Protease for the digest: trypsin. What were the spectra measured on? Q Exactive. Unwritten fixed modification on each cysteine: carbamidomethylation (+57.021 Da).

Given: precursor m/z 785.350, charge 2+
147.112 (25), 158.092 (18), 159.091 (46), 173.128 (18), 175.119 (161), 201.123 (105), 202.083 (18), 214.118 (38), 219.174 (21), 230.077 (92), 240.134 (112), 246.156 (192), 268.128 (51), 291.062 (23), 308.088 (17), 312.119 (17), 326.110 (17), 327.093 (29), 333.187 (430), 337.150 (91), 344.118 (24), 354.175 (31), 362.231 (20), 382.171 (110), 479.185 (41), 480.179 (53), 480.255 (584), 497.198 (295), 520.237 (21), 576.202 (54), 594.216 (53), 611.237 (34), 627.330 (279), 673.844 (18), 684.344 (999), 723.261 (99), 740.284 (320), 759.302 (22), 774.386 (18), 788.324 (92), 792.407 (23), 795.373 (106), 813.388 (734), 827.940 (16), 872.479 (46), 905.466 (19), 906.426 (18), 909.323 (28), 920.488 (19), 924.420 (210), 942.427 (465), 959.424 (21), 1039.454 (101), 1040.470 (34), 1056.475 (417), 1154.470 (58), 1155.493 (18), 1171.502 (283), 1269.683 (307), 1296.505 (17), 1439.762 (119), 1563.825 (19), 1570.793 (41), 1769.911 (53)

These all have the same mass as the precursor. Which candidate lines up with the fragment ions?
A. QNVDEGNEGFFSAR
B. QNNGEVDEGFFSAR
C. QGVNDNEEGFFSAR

C fits best. Matched ions (b and y): 7 for A, 7 for B and 10 for C.

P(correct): 0.99
Fragment assignments: 158.092 -> a2, 175.119 -> y1, 202.083 -> int ND-CO, 214.118 -> int VN, 230.077 -> int ND, 246.156 -> y2, 268.128 -> b3-NH3, 333.187 -> y3, 344.118 -> int NDN, 382.171 -> b4-NH3, 480.255 -> y4, 497.198 -> b5-NH3, 611.237 -> b6-NH3, 627.330 -> y5, 684.344 -> y6, 740.284 -> b7-NH3, 795.373 -> y7-H2O, 813.388 -> y7, 924.420 -> y8-H2O, 942.427 -> y8, 1039.454 -> y9-NH3, 1056.475 -> y9, 1154.470 -> y10-NH3, 1171.502 -> y10